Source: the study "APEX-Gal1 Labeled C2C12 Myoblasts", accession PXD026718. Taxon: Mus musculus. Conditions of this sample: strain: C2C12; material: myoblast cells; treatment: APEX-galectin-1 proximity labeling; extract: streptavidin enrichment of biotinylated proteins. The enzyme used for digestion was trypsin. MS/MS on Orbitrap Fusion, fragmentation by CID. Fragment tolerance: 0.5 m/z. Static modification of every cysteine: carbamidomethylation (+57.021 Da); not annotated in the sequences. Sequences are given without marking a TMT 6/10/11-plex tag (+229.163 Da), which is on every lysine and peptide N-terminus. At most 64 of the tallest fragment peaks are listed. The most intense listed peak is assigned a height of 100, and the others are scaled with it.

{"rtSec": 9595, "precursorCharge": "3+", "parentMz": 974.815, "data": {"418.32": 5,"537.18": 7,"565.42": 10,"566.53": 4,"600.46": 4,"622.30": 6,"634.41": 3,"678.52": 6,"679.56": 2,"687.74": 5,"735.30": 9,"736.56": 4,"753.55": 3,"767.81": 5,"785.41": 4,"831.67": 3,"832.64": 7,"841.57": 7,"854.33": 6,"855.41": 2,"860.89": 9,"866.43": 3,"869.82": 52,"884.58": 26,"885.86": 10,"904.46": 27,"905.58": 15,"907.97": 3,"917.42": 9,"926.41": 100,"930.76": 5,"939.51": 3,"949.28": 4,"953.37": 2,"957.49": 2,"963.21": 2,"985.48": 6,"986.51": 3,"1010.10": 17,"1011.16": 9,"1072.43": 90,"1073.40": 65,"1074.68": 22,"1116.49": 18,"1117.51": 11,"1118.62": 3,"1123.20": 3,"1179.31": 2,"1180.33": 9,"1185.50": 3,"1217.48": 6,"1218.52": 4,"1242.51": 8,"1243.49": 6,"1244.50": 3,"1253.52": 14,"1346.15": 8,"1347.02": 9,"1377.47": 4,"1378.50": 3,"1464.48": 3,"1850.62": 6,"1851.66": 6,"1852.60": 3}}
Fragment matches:
y3+: 418.32
y4+: 565.42
y5+: 678.52
y7+: 904.46
y9+: 1072.43
y10+: 1185.50
y11+: 1242.51
b3+: 600.46
b6+: 785.41
b7+: 884.58
b8+: 985.48
b9+: 1116.49
b11+: 1377.47
b12+: 1464.48
b15++: 869.82
b16++: 926.41
b18++: 1010.10
b20++: 1123.20
b22++: 1253.52
b23++: 1346.15
b7-H2O+: 866.43
b15-H2O++ or b15-NH3++: 860.89
b16-H2O++ or b16-NH3++: 917.42
y4+ 13C: 566.53
y5+ 13C: 679.56
y7+ 13C: 905.58
b8+ 13C: 986.51
y9+ 13C: 1073.40
b9+ 13C: 1117.51
y11+ 13C: 1243.49
b11+ 13C: 1378.50
Potential peptides:
* LQEGGAVTMTCSSEGLPAPEIFWGR - secure, 99%
Chemical formula: C125[13C]4H201N32[15N]O40S2
Cleavages seen: 15 of 24